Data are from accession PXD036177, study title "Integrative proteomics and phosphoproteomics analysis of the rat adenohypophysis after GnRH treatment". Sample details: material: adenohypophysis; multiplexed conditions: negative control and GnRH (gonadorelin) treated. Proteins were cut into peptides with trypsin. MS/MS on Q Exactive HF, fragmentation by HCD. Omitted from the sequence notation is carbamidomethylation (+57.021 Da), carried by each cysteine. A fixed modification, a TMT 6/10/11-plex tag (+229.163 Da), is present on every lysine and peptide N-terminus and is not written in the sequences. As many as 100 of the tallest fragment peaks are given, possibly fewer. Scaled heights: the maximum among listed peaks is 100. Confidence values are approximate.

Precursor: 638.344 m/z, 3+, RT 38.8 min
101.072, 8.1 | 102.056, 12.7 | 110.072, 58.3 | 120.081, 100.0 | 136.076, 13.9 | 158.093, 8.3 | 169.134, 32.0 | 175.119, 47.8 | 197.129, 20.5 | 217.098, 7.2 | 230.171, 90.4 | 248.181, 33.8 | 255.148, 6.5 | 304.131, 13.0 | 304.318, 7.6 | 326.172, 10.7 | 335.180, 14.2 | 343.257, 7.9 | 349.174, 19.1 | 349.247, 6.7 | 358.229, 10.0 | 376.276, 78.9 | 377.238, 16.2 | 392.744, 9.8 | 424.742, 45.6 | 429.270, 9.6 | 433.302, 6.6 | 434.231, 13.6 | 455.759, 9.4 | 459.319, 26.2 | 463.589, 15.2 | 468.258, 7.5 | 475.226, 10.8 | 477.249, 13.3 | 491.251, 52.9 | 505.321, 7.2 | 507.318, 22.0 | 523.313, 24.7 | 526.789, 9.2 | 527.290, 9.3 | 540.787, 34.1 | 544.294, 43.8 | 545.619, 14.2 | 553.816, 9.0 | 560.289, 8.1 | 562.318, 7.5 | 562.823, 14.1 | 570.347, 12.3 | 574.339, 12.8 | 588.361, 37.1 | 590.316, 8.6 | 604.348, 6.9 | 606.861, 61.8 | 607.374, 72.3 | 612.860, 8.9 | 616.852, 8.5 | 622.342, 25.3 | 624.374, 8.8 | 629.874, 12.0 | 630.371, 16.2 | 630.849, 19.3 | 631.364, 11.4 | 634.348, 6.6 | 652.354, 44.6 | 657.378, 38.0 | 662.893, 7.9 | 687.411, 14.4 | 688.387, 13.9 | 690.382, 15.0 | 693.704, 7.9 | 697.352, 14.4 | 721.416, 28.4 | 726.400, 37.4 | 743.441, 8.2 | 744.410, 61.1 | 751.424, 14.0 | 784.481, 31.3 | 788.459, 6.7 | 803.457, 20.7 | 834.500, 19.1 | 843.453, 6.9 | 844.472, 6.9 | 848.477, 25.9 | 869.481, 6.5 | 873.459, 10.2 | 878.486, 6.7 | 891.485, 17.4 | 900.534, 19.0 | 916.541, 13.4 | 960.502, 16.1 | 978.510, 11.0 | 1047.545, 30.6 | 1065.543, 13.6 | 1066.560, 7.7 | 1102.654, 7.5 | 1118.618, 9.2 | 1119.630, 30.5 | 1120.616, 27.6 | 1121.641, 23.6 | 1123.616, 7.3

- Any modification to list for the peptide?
  Yes, this peptide carries oxidation on M12.

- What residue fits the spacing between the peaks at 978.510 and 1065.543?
  Between the peaks lies a gap of 87.033, matching serine (S), for which the residue mass is 87.032.

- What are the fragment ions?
  376.276 -> y1, 523.313 -> y2, 652.354 -> y3, 751.424 -> y4, 848.477 -> y5, 424.742 -> y5(2+), 468.258 -> y6(2+), 358.229 -> b1, 429.270 -> b2, 544.294 -> b3, 657.378 -> b4, 744.410 -> b5, 891.485 -> b6, 978.510 -> b7, 1065.543 -> b8, 634.348 -> y3-H2O, 784.481 -> y5-CH4SO, 392.744 -> y5-CH4SO(2+), 726.400 -> b5-H2O, 960.502 -> b7-H2O, 326.172 -> internal PVE, 101.072 -> imm(Q), 102.056 -> imm(E), 120.081 -> imm(F), 230.171 -> intact tag

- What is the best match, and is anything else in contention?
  {"QADLSFSSPVEM[Oxidation]K": 0.99}

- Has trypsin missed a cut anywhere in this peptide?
  No, none.

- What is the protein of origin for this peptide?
  Heterogeneous nuclear ribonucleoprotein C (Hnrnpc, G3V9R8), residues 210 to 222.

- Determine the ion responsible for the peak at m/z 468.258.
  The m/z 468.258 peak is y6(2+), meaning the last 6 residues (SPVEMK), charge 2+.

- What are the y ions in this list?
  y1, y2, y3, y4, y5 and y6.